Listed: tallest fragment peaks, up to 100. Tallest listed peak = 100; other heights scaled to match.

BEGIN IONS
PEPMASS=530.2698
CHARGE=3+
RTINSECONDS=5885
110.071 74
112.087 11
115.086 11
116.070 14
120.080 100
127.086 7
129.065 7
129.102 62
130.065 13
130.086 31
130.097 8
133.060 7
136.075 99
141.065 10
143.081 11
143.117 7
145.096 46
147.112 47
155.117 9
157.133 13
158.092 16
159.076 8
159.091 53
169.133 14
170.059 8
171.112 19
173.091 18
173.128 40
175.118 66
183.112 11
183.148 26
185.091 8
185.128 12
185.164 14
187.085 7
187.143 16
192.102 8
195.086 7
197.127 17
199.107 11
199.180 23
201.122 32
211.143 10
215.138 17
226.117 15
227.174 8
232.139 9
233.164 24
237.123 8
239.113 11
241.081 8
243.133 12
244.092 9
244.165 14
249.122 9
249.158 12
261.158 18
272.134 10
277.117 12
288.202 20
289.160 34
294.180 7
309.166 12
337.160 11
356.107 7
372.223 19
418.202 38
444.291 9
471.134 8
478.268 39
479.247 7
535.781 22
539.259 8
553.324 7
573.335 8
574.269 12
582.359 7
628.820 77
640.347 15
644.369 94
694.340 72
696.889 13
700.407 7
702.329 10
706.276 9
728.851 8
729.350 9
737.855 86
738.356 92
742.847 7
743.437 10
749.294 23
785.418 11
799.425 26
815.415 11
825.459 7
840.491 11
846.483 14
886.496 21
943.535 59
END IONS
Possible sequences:
#1 IFEEDDPVLIENR	very likely
#2 LSMWDRPEELVGR picked at isotope +1	long shot
The fragments do not clearly separate these candidates.
Elemental formula: C70H109N17O25
Precursor mass error: +6.0 ppm
Intensity explained: 27%
Cleavages seen: 9 of 12
From protein: Uncharacterized protein (LOC115573999, A0A671WVG5)
Observed mass: 1587.788 Da
Residues whose order the peaks leave open: none
Fragment matches under the best match:
* 175.118 = y1
* 289.160 = y2
* 418.202 = y3
* 644.369 = y5
* 743.437 = y6
* 372.223 = y6++
* 840.491 = y7
* 535.781 = y9++
* 738.356 = y12++
* 261.158 = b2
* 749.294 = b6
* 158.092 = y1-NH3
* 272.134 = y2-NH3
* 729.350 = y12-H2O++
* 233.164 = a2
* 112.087 = imm(R-NH3)
* 120.080 = imm(F)

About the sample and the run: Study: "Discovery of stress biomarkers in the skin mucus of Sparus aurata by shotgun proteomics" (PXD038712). Sample from Sparus aurata. Enzymatic digestion was performed using trypsin. MS used: Q Exactive.